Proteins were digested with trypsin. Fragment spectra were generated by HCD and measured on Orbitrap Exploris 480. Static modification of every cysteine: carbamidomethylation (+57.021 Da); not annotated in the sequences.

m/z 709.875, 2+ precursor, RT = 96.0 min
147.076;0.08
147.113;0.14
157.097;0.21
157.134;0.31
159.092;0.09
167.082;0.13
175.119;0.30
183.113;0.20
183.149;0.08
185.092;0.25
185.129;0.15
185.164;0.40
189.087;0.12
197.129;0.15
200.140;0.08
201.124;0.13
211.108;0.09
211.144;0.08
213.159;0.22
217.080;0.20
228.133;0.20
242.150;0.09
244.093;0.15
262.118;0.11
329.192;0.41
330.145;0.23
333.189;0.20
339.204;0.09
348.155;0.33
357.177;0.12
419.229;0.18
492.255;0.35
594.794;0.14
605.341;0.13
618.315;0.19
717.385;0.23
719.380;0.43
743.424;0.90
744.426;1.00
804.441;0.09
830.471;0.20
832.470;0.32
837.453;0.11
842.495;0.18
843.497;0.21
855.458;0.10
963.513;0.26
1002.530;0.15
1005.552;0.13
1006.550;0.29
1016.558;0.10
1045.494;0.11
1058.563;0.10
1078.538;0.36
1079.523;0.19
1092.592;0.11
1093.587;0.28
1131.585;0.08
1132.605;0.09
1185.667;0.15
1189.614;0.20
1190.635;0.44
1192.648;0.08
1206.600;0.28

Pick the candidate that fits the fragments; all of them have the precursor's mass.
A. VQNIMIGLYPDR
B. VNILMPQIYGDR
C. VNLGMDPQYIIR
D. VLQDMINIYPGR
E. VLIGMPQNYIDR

The answer is VLQDMINIYPGR, option D. In terms of matched b and y ions, the counts are 2 for A, 1 for B, 1 for C, 10 for D and 3 for E.

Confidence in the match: firm, 99%
Ion assignments: 719.380 (y6); 329.192 (y3); 185.164 (a2); 1078.538 (y9); 492.255 (y4); 832.470 (y7); 175.119 (y1); 1206.600 (y10); 963.513 (y8); 213.159 (b2); 594.794 (y10-H2O++); 605.341 (y5); 357.177 (internal LQD)